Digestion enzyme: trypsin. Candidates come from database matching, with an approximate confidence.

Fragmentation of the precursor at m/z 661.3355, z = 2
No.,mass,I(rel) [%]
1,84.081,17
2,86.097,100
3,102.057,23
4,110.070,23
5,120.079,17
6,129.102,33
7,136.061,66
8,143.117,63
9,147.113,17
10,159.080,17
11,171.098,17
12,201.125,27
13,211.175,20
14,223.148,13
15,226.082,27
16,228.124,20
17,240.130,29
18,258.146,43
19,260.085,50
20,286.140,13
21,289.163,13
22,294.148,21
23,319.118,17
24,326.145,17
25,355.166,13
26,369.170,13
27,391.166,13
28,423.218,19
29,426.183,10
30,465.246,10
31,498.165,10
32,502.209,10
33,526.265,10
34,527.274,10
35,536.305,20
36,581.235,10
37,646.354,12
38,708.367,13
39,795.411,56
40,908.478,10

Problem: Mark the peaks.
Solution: 147.113 (y1 +K), 423.218 (y3 +FE), 536.305 (y4 +L), 708.367 (y6 +GD), 795.411 (y7 +S), 908.478 (y8 +L), 527.274 (b5), 129.102 (y1-18), 258.146 (y2-18), 143.117 (a2), 260.085 (int. SGD), 286.140 (int. GDL), 84.081 (Imm-K-17), 86.097 (Imm-L/I), 102.057 (Imm-E), 120.079 (Imm-F)

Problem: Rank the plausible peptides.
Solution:
- GLENLSGDLFEK (99%)

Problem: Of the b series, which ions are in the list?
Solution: b5.